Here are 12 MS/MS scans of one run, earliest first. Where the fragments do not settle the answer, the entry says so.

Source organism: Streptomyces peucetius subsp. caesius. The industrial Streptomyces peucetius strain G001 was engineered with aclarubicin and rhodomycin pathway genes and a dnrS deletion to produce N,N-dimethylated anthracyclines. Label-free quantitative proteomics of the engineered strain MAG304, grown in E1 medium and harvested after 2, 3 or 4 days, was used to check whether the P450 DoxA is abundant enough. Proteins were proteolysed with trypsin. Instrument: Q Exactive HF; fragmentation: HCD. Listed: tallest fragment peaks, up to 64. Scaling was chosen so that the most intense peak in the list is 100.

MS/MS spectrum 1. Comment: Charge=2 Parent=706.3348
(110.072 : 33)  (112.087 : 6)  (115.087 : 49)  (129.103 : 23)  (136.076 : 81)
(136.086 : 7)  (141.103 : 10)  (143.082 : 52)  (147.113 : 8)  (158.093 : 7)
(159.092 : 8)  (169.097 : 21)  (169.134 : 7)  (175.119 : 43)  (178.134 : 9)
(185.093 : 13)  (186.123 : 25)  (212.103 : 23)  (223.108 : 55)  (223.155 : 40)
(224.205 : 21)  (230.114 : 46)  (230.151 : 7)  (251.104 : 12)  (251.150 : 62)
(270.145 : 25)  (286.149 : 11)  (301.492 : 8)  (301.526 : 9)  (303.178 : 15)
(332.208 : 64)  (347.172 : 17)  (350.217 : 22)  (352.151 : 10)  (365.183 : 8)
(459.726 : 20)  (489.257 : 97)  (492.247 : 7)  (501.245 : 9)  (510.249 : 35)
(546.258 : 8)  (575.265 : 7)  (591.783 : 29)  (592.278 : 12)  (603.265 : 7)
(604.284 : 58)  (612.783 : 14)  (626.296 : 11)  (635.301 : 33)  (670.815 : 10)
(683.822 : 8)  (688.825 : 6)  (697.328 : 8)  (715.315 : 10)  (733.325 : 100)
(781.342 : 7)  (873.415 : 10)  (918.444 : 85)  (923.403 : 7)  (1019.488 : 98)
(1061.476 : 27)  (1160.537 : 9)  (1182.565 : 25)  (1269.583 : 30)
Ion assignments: 175.119 = y1 | 303.178 = y2 | 489.257 = y3 | 604.284 = y4 | 733.325 = y5 | 918.444 = y6 | 459.726 = y6^2 | 1019.488 = y7 | 510.249 = y7^2 | 1182.565 = y8 | 591.783 = y8^2 | 1269.583 = y9 | 635.301 = y9^2 | 670.815 = y10^2 | 143.082 = b2 | 230.114 = b3 | 923.403 = b8 | 158.093 = y1-NH3 | 286.149 = y2-NH3 | 715.315 = y5-H2O | 501.245 = y7-H2O^2 | 626.296 = y9-H2O^2 | 212.103 = b3-H2O | 115.087 = a2 | 697.328 = parent-H2O^2 | 223.108 = int. SY-CO | 251.104 = int. SY | 352.151 = int. SYT | 112.087 = imm. R-NH3 | 136.076 = imm. Y | 159.092 = imm. W
Best match: AASYTK(+57.02)EDWQR 75%

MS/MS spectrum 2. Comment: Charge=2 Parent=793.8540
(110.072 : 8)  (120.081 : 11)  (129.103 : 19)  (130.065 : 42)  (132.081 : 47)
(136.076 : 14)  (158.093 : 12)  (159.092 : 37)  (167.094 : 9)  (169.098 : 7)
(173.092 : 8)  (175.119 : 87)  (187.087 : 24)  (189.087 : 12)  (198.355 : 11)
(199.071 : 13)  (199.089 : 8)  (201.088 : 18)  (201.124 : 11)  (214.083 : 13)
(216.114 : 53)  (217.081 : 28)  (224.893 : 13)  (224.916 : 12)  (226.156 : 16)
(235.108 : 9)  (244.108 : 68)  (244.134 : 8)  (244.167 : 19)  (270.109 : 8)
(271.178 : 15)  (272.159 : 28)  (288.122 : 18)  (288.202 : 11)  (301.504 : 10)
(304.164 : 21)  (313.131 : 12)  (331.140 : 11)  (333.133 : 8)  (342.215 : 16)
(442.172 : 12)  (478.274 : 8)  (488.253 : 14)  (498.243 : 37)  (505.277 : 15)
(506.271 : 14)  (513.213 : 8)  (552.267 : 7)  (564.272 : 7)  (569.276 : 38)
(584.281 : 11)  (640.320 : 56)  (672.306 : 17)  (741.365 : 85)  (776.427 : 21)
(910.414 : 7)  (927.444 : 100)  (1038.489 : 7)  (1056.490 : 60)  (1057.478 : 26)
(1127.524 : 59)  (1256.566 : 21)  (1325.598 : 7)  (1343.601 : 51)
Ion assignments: 175.119 = y1 | 304.164 = y2 | 498.243 = y3 | 569.276 = y4 | 640.320 = y5 | 741.365 = y6 | 927.444 = y7 | 1056.490 = y8 | 1127.524 = y9 | 564.272 = y9^2 | 1256.566 = y10 | 1343.601 = y11 | 672.306 = y11^2 | 244.108 = b2 | 331.140 = b3 | 158.093 = y1-NH3 | 910.414 = y7-NH3 | 1038.489 = y8-H2O | 1325.598 = y11-H2O | 313.131 = b3-H2O | 442.172 = b4-H2O | 513.213 = b5-H2O | 216.114 = a2 | 173.092 = int. TA | 189.087 = int. SE-CO | 199.071 = int. SE-H2O | 201.088 = int. EA | 217.081 = int. SE | 270.109 = int. SEA-H2O | 288.122 = int. SEA | 110.072 = imm. H | 159.092 = imm. W
Best match: GWSEAEWTAAH(+57.02)ER 75%

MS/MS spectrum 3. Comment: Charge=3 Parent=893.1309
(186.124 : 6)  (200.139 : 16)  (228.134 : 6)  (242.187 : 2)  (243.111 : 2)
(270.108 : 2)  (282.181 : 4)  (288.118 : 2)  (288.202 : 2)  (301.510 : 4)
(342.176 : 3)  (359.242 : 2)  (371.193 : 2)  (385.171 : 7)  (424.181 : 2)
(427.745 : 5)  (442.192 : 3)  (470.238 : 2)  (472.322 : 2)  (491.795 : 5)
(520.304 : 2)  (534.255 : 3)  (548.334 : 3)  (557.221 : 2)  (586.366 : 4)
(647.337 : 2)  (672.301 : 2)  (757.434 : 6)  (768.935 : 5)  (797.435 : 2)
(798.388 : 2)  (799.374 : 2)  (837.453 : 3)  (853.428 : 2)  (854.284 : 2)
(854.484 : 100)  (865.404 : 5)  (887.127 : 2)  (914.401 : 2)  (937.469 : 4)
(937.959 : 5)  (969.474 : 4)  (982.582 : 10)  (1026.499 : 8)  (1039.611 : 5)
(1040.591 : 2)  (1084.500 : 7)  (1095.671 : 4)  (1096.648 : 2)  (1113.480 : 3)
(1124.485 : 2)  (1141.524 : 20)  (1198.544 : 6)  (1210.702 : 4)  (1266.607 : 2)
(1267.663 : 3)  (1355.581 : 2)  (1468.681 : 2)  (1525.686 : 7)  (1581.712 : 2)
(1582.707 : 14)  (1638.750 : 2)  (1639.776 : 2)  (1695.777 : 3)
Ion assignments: none
Best match: no peptide assigned

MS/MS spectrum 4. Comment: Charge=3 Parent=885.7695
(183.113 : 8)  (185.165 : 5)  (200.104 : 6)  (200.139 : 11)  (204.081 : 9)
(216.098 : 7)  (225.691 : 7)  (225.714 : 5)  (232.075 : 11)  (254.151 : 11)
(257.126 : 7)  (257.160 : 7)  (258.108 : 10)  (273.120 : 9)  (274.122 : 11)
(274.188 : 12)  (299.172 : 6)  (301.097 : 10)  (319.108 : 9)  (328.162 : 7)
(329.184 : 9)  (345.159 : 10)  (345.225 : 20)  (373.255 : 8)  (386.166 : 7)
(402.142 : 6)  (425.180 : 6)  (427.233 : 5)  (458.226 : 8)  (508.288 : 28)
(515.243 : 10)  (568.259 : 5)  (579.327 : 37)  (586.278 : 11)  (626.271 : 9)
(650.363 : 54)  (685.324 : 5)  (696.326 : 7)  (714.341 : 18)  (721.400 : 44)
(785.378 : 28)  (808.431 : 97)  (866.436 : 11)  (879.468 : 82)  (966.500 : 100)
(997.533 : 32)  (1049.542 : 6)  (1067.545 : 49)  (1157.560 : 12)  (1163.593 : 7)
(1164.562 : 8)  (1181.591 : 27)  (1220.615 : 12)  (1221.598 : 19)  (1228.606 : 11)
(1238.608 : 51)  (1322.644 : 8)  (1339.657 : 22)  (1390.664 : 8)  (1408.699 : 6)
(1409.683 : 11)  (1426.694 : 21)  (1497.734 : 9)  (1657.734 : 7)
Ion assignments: 274.188 = y2 | 345.225 = y3 | 508.288 = y4 | 579.327 = y5 | 650.363 = y6 | 721.400 = y7 | 808.431 = y8 | 879.468 = y9 | 966.500 = y10 | 1067.545 = y11 | 1181.591 = y12 | 1238.608 = y13 | 1339.657 = y14 | 1426.694 = y15 | 1497.734 = y16 | 200.139 = b2 | 329.184 = b3 | 458.226 = b4 | 515.243 = b5 | 586.278 = b6 | 714.341 = b7 | 785.378 = b8 | 997.533 = b10 | 1157.560 = b11 | 1228.606 = b12 | 257.160 = y2-NH3 | 1049.542 = y11-H2O | 1163.593 = y12-H2O | 1164.562 = y12-NH3 | 1220.615 = y13-H2O | 1221.598 = y13-NH3 | 1322.644 = y14-NH3 | 183.113 = b2-NH3 | 696.326 = b7-H2O | 866.436 = b9-H2O | 200.104 = int. AQ | 204.081 = int. C(+57.02)A-CO | 216.098 = int. NT | 232.075 = int. C(+57.02)A | 257.126 = int. GAQ | 258.108 = int. EGA | 273.120 = int. TGN | 274.122 = int. IC(+57.02) | 299.172 = int. QAV | 301.097 = int. C(+57.02)AS-H2O | 319.108 = int. C(+57.02)AS | 328.162 = int. GAQA | 345.159 = int. IC(+57.02)A | 386.166 = int. EGAQ
Best match: AKEEGAQAVIC(+57.02)ASTGNTSASAAAYAVR picked at isotope +1 99%

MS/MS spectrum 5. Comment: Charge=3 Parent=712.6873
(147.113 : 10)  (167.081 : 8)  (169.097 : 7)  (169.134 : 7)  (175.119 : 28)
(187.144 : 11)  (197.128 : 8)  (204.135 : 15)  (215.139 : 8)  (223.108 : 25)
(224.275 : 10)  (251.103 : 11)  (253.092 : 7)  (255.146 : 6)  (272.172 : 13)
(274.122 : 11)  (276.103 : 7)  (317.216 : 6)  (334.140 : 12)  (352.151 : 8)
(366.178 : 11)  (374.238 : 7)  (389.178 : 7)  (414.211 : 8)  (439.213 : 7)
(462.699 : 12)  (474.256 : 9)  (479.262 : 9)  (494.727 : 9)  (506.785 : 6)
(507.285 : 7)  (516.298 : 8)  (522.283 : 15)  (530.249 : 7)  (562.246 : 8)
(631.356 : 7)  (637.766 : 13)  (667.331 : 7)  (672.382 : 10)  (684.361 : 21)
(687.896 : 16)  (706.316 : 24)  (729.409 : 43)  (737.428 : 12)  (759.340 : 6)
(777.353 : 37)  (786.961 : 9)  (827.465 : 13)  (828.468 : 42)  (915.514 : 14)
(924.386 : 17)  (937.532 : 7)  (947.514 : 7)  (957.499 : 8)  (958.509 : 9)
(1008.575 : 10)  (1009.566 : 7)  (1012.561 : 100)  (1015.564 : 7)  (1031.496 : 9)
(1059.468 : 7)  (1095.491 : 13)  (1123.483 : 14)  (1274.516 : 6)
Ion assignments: 175.119 = y1 | 272.172 = y2 | 516.298 = y4 | 672.382 = y6 | 729.409 = y7 | 828.468 = y8 | 915.514 = y9 | 1012.561 = y10 | 506.785 = y10^2 | 414.211 = b3 | 706.316 = b5 | 777.353 = b6 | 389.178 = b6^2 | 924.386 = b7 | 462.699 = b7^2 | 1123.483 = b9 | 562.246 = b9^2 | 255.146 = y2-NH3 | 759.340 = b6-H2O | 1095.491 = a9 | 169.097 = int. AP | 276.103 = int. M(+15.99)Q | 507.285 = y10^2 isotope
Best match: RQEYEAM(+15.99)QAPSVGGVMLPR picked at isotope +1 99%

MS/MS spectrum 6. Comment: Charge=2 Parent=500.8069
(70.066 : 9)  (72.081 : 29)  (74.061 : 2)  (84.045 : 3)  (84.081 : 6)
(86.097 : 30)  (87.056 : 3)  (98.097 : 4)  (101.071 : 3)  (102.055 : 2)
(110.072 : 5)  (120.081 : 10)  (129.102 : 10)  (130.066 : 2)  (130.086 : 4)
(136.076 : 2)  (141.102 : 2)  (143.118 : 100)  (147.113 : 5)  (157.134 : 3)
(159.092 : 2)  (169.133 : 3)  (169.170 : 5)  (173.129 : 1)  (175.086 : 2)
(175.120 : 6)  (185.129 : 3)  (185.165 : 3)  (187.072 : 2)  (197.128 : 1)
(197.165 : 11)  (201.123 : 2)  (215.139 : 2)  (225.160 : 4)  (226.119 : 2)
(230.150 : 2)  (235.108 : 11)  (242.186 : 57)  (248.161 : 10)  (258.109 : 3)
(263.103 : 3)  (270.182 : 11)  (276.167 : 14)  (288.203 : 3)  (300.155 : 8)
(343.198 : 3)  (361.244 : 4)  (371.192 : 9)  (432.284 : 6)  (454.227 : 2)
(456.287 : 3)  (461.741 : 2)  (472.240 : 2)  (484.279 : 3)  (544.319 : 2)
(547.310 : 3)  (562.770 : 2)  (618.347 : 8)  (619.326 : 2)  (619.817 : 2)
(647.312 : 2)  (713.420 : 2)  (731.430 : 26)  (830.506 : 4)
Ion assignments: 147.113 = y1 | 248.161 = y2 | 361.244 = y3 | 432.284 = y4 | 547.310 = y5 | 618.347 = y6 | 731.430 = y7 | 830.506 = y8 | 270.182 = b2 | 129.102 = y1-H2O | 130.086 = y1-NH3 | 230.150 = y2-H2O | 713.420 = y7-H2O | 143.118 = a1 | 242.186 = a2 | 157.134 = int. LA-CO | 185.129 = int. LA | 187.072 = int. AD | 197.128 = int. LT-H2O | 215.139 = int. LT | 258.109 = int. ADA | 300.155 = int. LAD | 371.192 = int. LADA | 72.081 = imm. V | 74.061 = imm. T | 84.081 = imm. K-NH3 | 86.097 = imm. L/I
Best match: (+57.02)-LVLADALTK 85%

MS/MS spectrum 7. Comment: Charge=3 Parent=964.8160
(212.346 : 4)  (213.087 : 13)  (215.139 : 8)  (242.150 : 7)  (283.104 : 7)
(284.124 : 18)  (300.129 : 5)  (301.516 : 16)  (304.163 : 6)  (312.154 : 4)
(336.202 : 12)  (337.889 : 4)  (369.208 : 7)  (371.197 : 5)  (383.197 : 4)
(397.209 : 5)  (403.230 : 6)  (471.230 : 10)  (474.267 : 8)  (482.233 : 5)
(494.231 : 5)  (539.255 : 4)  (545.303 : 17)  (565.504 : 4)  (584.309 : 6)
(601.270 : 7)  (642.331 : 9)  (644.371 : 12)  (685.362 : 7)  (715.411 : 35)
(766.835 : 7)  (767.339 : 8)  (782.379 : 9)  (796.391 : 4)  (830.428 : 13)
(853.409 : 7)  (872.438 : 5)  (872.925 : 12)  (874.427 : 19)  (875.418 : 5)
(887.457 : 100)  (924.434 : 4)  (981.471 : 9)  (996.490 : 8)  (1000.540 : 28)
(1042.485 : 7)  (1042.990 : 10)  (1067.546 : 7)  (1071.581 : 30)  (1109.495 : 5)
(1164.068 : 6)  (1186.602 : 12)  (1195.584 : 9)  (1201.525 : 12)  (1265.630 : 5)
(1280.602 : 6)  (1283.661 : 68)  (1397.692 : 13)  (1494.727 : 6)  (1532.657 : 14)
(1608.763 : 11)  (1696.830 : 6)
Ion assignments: 304.163 = y2 | 403.230 = y3 | 474.267 = y4 | 545.303 = y5 | 644.371 = y6 | 715.411 = y7 | 830.428 = y8 | 887.457 = y9 | 1000.540 = y10 | 1071.581 = y11 | 1186.602 = y12 | 1283.661 = y13 | 642.331 = y13^2 | 1397.692 = y14 | 1696.830 = y18 | 215.139 = b2 | 685.362 = b9 | 1067.546 = b13 | 1195.584 = b14 | 1494.727 = b18 | 1608.763 = b19 | 853.409 = b20^2 | 1265.630 = y13-H2O | 482.233 = b7-H2O | 539.255 = b8-H2O | 383.197 = b10-NH3^2 | 213.087 = int. PD | 242.150 = int. AIG | 284.124 = int. PDA | 300.129 = int. GQN | 312.154 = int. PDV | 397.209 = int. PDAI
Best match: TLGGGGGGKPDVAQGGGQNPDAIGDAVAAVER picked at isotope +1 99%

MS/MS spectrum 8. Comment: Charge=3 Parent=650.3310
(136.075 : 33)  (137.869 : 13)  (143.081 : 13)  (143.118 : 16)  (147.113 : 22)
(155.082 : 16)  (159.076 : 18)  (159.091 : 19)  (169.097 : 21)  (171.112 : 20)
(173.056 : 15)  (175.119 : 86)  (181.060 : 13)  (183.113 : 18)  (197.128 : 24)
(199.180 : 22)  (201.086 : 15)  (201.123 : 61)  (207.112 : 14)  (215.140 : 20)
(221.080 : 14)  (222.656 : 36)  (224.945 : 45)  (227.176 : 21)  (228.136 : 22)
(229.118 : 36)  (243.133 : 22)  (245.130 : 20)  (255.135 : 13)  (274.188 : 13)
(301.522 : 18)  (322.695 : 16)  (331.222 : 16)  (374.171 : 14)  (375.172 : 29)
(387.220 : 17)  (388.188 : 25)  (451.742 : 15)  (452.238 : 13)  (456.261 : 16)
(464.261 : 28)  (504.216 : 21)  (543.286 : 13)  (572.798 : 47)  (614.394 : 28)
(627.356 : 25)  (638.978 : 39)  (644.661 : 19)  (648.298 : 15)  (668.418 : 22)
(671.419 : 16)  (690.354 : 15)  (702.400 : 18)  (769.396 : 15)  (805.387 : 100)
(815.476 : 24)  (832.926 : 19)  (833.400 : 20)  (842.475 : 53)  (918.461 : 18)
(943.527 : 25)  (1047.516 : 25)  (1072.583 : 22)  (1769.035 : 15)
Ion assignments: 175.119 = y1 | 222.656 = y3^2 | 322.695 = y5^2 | 387.220 = y6^2 | 451.742 = y7^2 | 572.798 = y9^2 | 456.261 = b3 | 543.286 = b4 | 690.354 = b5 | 805.387 = b6 | 918.461 = b7 | 1047.516 = b8 | 627.356 = y5-NH3 | 644.661 = parent-NH3^3
Best match: (+57.02)-RLESFDLEEEAERLR 45%; alternatively RLE(+57.02)SFDLEEEAERLR 15%

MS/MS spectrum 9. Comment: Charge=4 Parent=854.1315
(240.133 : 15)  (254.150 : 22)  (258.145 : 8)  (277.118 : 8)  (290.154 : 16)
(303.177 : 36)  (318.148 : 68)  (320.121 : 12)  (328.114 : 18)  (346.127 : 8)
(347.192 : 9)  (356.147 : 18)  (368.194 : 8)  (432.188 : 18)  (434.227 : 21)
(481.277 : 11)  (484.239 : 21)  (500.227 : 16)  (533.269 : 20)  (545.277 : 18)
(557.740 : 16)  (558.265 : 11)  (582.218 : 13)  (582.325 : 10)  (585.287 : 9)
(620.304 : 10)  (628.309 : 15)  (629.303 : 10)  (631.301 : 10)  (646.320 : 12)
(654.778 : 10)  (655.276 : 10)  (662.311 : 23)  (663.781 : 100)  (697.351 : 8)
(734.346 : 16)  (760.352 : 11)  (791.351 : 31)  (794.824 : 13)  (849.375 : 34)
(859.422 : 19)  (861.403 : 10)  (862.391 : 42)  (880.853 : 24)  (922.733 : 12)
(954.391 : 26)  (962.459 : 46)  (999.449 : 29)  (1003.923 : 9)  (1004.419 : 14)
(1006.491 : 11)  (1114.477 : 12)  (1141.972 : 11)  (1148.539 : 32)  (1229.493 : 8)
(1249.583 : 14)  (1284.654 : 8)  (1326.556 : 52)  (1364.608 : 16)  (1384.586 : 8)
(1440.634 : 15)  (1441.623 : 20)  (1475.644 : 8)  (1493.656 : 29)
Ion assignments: 303.177 = y2 | 533.269 = y4 | 662.311 = y5 | 791.351 = y6 | 862.391 = y7 | 999.449 = y8 | 500.227 = y8^2 | 1114.477 = y9 | 557.740 = y9^2 | 1229.493 = y10 | 1326.556 = y11 | 663.781 = y11^2 | 794.824 = y13^2 | 880.853 = y15^2 | 954.391 = y16^2 | 1003.923 = y17^2 | 1141.972 = y19^2 | 922.733 = y23^3 | 318.148 = b3 | 432.188 = b4 | 545.277 = b5 | 646.320 = b6 | 654.778 = y11-H2O^2 | 655.276 = y11-NH3^2 | 254.150 = b3-CH4SO | 368.194 = b4-CH4SO | 481.277 = b5-CH4SO | 582.325 = b6-CH4SO | 628.309 = b6-H2O | 629.303 = b6-NH3 | 290.154 = a3 | 849.375 = parent-NH3^4 | 240.133 = int. EK-H2O | 258.145 = int. EK | 277.118 = int. FE | 328.114 = int. DPD | 356.147 = int. PEE | 484.239 = int. PEEK | 760.352 = int. PEEKFE | 1004.419 = y17^2 isotope
Best match: M(+15.99)GINLTPEEKFEVFGDFDPDDHAEETEQR picked at isotope +2 99%

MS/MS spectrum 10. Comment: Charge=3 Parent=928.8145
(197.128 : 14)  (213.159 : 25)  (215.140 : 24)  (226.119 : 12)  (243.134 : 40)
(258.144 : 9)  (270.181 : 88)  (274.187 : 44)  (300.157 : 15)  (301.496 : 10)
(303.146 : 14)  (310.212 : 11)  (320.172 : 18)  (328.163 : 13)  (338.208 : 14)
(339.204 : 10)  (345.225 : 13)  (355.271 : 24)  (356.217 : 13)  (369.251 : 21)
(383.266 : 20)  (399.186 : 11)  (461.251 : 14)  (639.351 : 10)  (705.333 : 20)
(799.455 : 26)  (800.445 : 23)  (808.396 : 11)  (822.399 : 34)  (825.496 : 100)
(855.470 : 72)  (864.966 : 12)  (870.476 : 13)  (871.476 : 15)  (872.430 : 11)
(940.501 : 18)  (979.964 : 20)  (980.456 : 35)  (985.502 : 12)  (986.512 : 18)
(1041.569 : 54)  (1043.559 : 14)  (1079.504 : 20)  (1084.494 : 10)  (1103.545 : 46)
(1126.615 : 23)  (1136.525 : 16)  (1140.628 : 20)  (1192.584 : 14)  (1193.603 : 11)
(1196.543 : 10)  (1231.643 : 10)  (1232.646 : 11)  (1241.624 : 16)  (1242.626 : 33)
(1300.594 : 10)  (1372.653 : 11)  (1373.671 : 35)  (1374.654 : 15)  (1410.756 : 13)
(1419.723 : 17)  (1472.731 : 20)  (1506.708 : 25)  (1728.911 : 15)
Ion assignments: 825.496 = y7 | 1041.569 = y9 | 1140.628 = y10 | 639.351 = y11^2 | 1232.646 = y22^2 | 320.172 = b2 | 980.456 = b8 | 1079.504 = b9 | 1192.584 = b10 | 1506.708 = b13 | 822.399 = b14^2 | 979.964 = b17^2 | 356.217 = y6-NH3^2 | 303.146 = b2-NH3 | 270.181 = int. VIG | 300.157 = int. AEV | 328.163 = int. QQA | 339.204 = int. PLQ
Best match: YRPESFAEVIGQEHVTDPLQQALR picked at isotope +1 90%

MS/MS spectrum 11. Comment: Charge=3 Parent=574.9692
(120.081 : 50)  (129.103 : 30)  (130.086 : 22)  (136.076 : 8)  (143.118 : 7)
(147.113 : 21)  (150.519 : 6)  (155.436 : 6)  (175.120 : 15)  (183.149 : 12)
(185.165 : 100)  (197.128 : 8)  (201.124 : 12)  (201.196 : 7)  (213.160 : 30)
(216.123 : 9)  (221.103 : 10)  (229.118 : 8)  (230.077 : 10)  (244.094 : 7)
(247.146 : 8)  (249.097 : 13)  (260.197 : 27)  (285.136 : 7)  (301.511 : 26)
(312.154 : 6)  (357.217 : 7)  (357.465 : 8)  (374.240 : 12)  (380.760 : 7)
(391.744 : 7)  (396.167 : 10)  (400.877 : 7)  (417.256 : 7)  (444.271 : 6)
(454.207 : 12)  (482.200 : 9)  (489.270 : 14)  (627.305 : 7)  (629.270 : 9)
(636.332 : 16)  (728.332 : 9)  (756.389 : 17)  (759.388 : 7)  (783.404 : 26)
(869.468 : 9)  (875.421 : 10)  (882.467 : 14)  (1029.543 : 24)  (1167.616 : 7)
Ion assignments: 147.113 = y1 | 260.197 = y2 | 374.240 = y3 | 489.270 = y4 | 636.332 = y5 | 783.404 = y6 | 882.467 = y7 | 1029.543 = y8 | 213.160 = b2 | 129.103 = y1-H2O | 130.086 = y1-NH3 | 357.217 = y3-NH3 | 185.165 = a2 | 230.077 = int. N(+0.98)N | 244.094 = int. DQ | 247.146 = int. FV | 285.136 = int. HF | 482.200 = int. TDQH | 120.081 = imm. F
Best match: VLTDQHFVFFN(+0.98)NLK 95%; alternatively VLTDQHFVFFNN(+0.98)LK 5%

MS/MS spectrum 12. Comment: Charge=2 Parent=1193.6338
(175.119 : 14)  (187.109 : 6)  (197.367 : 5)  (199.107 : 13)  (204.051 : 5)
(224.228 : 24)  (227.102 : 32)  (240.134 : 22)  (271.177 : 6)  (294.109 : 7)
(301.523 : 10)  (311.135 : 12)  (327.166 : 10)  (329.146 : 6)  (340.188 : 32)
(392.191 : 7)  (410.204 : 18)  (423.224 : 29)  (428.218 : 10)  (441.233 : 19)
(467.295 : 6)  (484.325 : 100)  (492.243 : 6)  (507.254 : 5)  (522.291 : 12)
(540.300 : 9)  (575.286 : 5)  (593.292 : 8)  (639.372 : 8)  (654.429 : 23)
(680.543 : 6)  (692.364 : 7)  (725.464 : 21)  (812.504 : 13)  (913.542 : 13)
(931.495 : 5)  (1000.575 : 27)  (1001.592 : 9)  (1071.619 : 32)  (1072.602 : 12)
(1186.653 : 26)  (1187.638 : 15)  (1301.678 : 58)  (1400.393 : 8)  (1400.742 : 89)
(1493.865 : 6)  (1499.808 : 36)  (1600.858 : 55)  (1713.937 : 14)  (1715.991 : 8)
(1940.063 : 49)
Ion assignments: 175.119 = y1 | 484.325 = y4 | 654.429 = y6 | 725.464 = y7 | 812.504 = y8 | 913.542 = y9 | 1000.575 = y10 | 1071.619 = y11 | 1186.653 = y12 | 1301.678 = y13 | 1400.742 = y14 | 1499.808 = y15 | 1600.858 = y16 | 1713.937 = y17 | 271.177 = y2-NH3 | 467.295 = y4-NH3 | 692.364 = y14-NH3^2 | 240.134 = b3-H2O | 327.166 = b4-H2O | 428.218 = b5-H2O | 187.109 = int. SV | 199.107 = int. TP | 227.102 = int. PE | 340.188 = int. PEL | 441.233 = int. TPEL | 540.300 = int. PELTV | 639.372 = int. PELTVV
Best match: ASVSTPELTVVDDASTSAGIPVLR picked at isotope +1 99%